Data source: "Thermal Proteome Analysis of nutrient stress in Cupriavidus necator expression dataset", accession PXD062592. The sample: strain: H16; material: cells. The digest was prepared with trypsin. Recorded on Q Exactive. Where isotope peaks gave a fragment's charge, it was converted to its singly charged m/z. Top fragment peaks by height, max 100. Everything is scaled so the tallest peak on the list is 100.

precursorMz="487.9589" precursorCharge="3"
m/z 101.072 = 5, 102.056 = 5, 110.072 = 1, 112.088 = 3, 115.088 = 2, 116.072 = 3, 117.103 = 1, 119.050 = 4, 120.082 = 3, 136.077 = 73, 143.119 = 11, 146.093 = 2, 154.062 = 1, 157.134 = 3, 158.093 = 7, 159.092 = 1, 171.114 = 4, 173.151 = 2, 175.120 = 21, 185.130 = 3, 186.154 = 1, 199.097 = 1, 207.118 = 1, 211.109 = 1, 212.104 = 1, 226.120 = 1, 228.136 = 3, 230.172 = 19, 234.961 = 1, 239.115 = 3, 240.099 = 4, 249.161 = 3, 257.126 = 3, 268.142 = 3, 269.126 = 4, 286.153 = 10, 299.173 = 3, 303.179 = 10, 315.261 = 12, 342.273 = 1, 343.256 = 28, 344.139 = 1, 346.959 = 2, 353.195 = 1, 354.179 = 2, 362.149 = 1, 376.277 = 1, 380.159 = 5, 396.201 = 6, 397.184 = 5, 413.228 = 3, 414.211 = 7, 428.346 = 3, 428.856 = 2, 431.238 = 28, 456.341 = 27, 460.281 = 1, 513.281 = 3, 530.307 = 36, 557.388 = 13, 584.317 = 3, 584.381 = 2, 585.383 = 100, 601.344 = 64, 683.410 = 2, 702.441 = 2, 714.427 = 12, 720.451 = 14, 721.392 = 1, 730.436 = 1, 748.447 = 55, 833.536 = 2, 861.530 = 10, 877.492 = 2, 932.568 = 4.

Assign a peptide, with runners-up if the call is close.
- (+229.16)-ILEYLAVQQR: 0.99

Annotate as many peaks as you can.
b(3) (585.38), Imm-Y (136.08), y(5) (601.34), b(4) (748.45), y(4) (530.31), y(3) (431.24), b(1) (343.26), b(2) (456.34), y(1) (175.12), cleaved tag (230.17), a(4) (720.45), a(3) (557.39), y(6) (714.43), a(1) (315.26), int(AV-CO) (143.12), y(2)-NH3 (286.15), y(2) (303.18), b(5) (861.53), y(1)-NH3 (158.09), y(3)-NH3 (414.21), Imm-Q (101.07), Imm-E (102.06), b(6) (932.57), int(AV) (171.11), y(3)-H2O (413.23), int(VQ) (228.14), int(QQ) (257.13), y(4)-NH3 (513.28), int(LA) (185.13), int(AVQ) (299.17), a(2) (428.35), y(5)-NH3 (584.32), int(LA-CO) (157.13), Imm-R-NH3 (112.09), y(7) (877.49), a(5) (833.54), b(4)-H2O (730.44)

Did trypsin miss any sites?
No.

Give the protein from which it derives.
Lon protease (lon, Q0KBK2), residues 337 to 346.

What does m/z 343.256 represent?
m/z 343.256 is assigned as b(1), that is, the first residue (I), charge 1+.

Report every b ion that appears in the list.
b1, b2, b3, b4, b5 and b6.